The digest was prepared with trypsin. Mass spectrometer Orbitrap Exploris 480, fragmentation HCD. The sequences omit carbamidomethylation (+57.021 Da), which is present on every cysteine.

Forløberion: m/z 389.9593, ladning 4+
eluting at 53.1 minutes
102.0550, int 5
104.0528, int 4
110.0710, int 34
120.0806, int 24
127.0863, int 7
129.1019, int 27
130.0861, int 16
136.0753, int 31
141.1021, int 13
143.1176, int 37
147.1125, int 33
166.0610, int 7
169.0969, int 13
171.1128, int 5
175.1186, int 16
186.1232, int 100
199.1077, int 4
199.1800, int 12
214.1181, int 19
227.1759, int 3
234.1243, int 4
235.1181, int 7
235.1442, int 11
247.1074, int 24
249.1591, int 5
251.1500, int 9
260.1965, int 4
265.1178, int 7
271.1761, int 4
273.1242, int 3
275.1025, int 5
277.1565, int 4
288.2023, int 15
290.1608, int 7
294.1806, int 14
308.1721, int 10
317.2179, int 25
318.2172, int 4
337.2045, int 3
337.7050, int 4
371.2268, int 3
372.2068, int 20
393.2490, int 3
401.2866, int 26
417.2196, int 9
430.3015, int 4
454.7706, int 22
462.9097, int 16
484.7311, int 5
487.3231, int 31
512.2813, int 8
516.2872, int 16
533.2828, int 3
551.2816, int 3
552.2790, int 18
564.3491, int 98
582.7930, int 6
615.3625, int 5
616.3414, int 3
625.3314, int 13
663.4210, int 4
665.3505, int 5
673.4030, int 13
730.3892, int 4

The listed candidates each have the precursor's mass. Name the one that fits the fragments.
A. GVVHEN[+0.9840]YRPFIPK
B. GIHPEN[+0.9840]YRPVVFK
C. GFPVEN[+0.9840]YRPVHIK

Answer: B, GIHPEN[+0.9840]YRPVVFK.

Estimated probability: 0.98
Fragment matches:
143.12  a2
110.07  H immonium
147.11  y1
136.08  Y immonium
129.10  y1-H2O
120.08  F immonium
454.77  y7++
130.09  y1-NH3
462.91  y11+++
294.18  y2
625.33  y10++
308.17  b3
417.22  y10+++
512.28  y8++
290.16  b3-H2O
582.79  b10++
484.73  b8++
171.11  b2
249.16  y6+++
102.06  E immonium
277.16  y2-NH3
393.25  y3